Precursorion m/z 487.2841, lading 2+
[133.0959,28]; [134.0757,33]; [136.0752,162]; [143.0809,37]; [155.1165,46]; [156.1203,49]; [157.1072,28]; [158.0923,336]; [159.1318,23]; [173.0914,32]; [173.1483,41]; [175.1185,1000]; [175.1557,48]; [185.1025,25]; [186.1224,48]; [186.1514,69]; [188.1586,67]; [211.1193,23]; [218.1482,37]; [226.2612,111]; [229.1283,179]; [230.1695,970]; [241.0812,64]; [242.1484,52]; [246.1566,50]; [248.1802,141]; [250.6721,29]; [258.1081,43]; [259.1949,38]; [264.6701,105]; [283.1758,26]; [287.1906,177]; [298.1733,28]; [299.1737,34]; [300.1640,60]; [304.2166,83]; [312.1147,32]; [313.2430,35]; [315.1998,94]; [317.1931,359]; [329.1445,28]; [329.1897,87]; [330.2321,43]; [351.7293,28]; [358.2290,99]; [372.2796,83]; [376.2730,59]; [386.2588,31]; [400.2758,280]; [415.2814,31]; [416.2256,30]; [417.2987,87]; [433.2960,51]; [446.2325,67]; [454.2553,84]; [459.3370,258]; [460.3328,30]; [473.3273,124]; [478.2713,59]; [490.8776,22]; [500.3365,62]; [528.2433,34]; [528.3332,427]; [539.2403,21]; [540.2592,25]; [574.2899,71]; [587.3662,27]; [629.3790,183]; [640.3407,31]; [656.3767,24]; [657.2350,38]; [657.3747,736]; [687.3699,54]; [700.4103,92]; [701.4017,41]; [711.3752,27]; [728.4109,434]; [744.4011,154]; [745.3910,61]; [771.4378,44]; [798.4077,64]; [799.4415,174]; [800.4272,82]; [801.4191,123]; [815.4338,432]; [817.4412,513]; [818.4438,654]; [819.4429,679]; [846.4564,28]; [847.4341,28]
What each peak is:
y1 +R: 175.12
y2 +A: 246.16
y3 +A: 317.19
y4 +E: 446.23
y5 +Q: 574.29
y6 +L: 687.37
b1 +(+229.16)-G: 287.19
b2 +L: 400.28
b3 +Q: 528.33
b4 +E: 657.37
b5 +A: 728.41
b6 +A: 799.44
y1-H2O: 157.11
y1-NH3: 158.09
y2-NH3: 229.13
y3-NH3: 300.16
b4-NH3: 640.34
b5-NH3: 711.38
a1: 259.19
a2: 372.28
a3: 500.34
a4: 629.38
prec-H2O^2: 478.27
internal QEA: 329.14
whole tag: 230.17
Likeliest peptide: (+229.16)-GLQEAAR [firm]
Modified residues: a TMT 6/10/11-plex tag on the N-terminus; Calculated monoisotopic mass: 972.5555 Da; Intensity explained: 50%; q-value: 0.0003; Protein: Leucine zipper putative tumor suppressor 2 (LZTS2, Q9BRK4); Location: 494-500; Order not fixed by the main ion series: none

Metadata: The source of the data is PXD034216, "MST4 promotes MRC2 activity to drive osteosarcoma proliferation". The sample was sourced from Homo sapiens. Sample details: strain: SaOS-2; material: osteosarcoma cells; tmt mix: MST4 overexpression and empty vector control, three replicates each. Digestion was done with trypsin. Peptides were fragmented with HCD and the spectra were recorded on Orbitrap Fusion.